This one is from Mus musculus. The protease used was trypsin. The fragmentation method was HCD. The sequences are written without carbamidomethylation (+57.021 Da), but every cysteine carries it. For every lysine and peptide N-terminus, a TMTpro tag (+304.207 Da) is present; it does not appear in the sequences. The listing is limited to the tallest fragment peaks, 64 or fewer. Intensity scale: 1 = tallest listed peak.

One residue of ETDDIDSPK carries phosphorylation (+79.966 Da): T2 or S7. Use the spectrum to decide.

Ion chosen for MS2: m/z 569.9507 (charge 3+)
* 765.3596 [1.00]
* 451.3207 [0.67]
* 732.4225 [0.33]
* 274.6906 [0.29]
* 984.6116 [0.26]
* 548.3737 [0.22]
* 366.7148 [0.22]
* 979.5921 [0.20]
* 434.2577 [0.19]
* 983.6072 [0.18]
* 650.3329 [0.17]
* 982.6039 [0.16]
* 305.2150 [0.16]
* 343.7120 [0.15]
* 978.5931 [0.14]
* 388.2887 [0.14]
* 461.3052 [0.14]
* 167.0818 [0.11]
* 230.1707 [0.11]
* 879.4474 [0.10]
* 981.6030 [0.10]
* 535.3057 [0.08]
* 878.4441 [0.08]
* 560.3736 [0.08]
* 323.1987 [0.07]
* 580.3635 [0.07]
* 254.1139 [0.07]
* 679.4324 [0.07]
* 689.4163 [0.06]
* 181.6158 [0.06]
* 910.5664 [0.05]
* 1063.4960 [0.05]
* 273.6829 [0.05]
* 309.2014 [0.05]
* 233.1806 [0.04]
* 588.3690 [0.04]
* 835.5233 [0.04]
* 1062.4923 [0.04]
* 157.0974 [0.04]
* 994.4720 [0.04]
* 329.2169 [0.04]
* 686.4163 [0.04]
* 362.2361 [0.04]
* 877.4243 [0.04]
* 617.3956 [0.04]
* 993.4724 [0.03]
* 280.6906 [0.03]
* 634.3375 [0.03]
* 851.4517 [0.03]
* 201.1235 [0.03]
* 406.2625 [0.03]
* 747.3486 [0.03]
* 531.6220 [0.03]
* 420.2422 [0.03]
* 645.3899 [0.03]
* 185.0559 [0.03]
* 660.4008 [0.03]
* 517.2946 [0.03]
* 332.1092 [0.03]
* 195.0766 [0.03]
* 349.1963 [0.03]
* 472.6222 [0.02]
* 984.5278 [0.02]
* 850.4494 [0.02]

b(2) at 535.3057, b(3) at 650.3329 and b(4) at 765.3596 can be matched with the modification on S7, but not with it on T2. S7 is the site: ETDDIDS(ph)PK.

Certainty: 99%
Explained peaks: y(2)^2+ = 274.6906; cleaved tag = 305.2150; y(3)-H3PO4^2+ = 309.2014; int(TDD) = 332.1092; y(4)-H3PO4^2+ = 366.7148; a(1) = 406.2625; b(1) = 434.2577; y(1) = 451.3207; b(2)-H2O = 517.2946; b(2) = 535.3057; y(2) = 548.3737; y(3)-H3PO4 = 617.3956; b(3) = 650.3329; y(4)-H3PO4 = 732.4225; b(4)-H2O = 747.3486; b(4) = 765.3596; a(5) = 850.4494; b(5) = 878.4441; b(6) = 993.4724; b(6) iso1 = 994.4720; b(7)-H3PO4 = 1062.4923